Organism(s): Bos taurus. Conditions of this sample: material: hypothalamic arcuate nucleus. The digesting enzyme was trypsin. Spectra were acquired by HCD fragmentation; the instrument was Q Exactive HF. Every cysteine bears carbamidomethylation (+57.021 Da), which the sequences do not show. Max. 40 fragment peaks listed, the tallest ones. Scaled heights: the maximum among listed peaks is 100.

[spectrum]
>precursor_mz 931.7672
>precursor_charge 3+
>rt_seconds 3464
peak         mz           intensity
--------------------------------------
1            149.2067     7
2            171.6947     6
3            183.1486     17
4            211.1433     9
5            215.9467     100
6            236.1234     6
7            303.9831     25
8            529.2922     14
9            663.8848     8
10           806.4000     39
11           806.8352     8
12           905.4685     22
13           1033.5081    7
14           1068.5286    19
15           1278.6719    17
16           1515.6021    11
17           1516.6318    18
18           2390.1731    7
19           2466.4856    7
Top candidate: AESPHTQSTSADTSDPIYVGGYPADVK
Chance of being right: 0.60
Other possibilities: none of these (confidence 0.40)
Precursor neutral mass: 2792.280 Da
What each peak is: y5 (529.2922), y8 (806.4000), b16^2 (806.8352), y9 (905.4685), y10 (1068.5286), y12 (1278.6719), b15 (1515.6021)